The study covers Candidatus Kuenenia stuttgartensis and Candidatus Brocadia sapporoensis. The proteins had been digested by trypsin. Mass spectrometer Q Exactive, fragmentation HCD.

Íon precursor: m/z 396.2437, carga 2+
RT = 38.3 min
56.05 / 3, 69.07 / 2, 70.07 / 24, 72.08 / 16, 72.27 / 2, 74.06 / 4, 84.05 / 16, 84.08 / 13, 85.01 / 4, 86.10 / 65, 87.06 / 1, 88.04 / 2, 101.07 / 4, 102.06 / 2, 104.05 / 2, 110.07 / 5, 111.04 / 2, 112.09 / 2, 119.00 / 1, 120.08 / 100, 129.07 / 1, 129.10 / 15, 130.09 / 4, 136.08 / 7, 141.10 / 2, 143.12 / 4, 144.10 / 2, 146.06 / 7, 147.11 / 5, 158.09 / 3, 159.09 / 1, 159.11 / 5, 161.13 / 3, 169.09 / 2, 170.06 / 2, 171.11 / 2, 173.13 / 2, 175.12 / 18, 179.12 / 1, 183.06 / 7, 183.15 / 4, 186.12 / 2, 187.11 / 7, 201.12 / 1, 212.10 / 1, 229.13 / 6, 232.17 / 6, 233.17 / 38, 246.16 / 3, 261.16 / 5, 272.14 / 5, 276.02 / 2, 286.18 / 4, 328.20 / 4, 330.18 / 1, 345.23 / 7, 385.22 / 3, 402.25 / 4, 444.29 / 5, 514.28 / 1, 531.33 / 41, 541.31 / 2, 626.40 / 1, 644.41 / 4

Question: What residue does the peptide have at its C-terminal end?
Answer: Arginine, R.

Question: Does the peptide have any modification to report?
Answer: No, there is none to report.

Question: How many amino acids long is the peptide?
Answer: Length: 7 residues.

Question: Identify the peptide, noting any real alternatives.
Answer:
  FLSVVAR, confident

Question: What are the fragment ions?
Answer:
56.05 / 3 [none], 69.07 / 2 [none], 70.07 / 24 [none], 72.08 / 16 [imm. V], 72.27 / 2 [none], 74.06 / 4 [none], 84.05 / 16 [none], 84.08 / 13 [none], 85.01 / 4 [none], 86.10 / 65 [imm. L/I], 87.06 / 1 [none], 88.04 / 2 [none], 101.07 / 4 [none], 102.06 / 2 [none], 104.05 / 2 [none], 110.07 / 5 [none], 111.04 / 2 [none], 112.09 / 2 [imm. R-NH3], 119.00 / 1 [none], 120.08 / 100 [imm. F], 129.07 / 1 [none], 129.10 / 15 [none], 130.09 / 4 [none], 136.08 / 7 [none], 141.10 / 2 [none], 143.12 / 4 [internal-VA-CO], 144.10 / 2 [none], 146.06 / 7 [none], 147.11 / 5 [none], 158.09 / 3 [y1-NH3], 159.09 / 1 [none], 159.11 / 5 [internal-SV-CO], 161.13 / 3 [none], 169.09 / 2 [none], 170.06 / 2 [none], 171.11 / 2 [internal-VA], 173.13 / 2 [internal-LS-CO], 175.12 / 18 [y1], 179.12 / 1 [none], 183.06 / 7 [none], 183.15 / 4 [none], 186.12 / 2 [none], 187.11 / 7 [internal-SV], 201.12 / 1 [internal-LS], 212.10 / 1 [none], 229.13 / 6 [y2-NH3], 232.17 / 6 [none], 233.17 / 38 [a2], 246.16 / 3 [y2], 261.16 / 5 [b2], 272.14 / 5 [none], 276.02 / 2 [none], 286.18 / 4 [internal-SVV], 328.20 / 4 [y3-NH3], 330.18 / 1 [b3-H2O], 345.23 / 7 [y3], 385.22 / 3 [none], 402.25 / 4 [none], 444.29 / 5 [y4], 514.28 / 1 [none], 531.33 / 41 [y5], 541.31 / 2 [none], 626.40 / 1 [y6-H2O], 644.41 / 4 [y6]

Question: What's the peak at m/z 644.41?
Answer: m/z 644.41 is labelled y6, which refers to the last 6 residues (LSVVAR), charge 1+.

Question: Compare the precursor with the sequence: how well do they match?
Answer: A theoretical m/z of 396.2423 puts the error at +3.4 ppm.